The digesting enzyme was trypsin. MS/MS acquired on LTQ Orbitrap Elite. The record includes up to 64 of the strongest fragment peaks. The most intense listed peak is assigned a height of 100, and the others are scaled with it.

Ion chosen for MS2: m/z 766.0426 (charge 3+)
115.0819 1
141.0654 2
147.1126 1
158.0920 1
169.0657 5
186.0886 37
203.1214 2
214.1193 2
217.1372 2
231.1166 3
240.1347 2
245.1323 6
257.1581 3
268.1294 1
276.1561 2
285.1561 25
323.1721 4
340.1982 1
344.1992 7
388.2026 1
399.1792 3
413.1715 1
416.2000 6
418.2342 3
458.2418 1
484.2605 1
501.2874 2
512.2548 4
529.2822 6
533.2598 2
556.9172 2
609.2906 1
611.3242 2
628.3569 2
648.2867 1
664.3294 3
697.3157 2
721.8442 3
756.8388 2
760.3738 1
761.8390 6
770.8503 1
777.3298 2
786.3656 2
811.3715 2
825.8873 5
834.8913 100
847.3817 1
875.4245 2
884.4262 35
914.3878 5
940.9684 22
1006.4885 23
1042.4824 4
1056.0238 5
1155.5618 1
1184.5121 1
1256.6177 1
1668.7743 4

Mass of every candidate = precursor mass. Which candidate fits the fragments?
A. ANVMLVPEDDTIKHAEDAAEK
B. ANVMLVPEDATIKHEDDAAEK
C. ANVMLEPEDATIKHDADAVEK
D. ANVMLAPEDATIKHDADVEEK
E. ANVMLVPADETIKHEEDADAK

B - ANVMLVPEDATIKHEDDAAEK.

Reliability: near certain
Fragment assignments: 147.1126 -> y1 | 158.0920 -> a2 | 186.0886 -> b2 | 203.1214 -> int(VM-CO) | 214.1193 -> int(NV) | 217.1372 -> int(ML-CO) | 231.1166 -> int(VM) | 245.1323 -> int(ML) | 257.1581 -> a3 | 268.1294 -> b3-NH3 | 276.1561 -> y2 | 285.1561 -> b3 | 344.1992 -> int(VML) | 388.2026 -> a4 | 413.1715 -> int(PEDA) | 416.2000 -> b4 | 418.2342 -> y4 | 458.2418 -> int(NVML) | 501.2874 -> a5 | 512.2548 -> b5-NH3 | 529.2822 -> b5 | 533.2598 -> y5 | 611.3242 -> b6-NH3 | 628.3569 -> b6 | 648.2867 -> y6 | 664.3294 -> y12²⁺ | 721.8442 -> y13²⁺ | 760.3738 -> precursor-NH3³⁺ | 777.3298 -> y7 | 786.3656 -> y14²⁺ | 825.8873 -> y15-H2O²⁺ | 834.8913 -> y15²⁺ | 875.4245 -> y16-H2O²⁺ | 884.4262 -> y16²⁺ | 914.3878 -> y8 | 940.9684 -> y17²⁺ | 1006.4885 -> y18²⁺ | 1042.4824 -> y9 | 1056.0238 -> y19²⁺ | 1155.5618 -> y10 | 1256.6177 -> y11 | 1668.7743 -> y15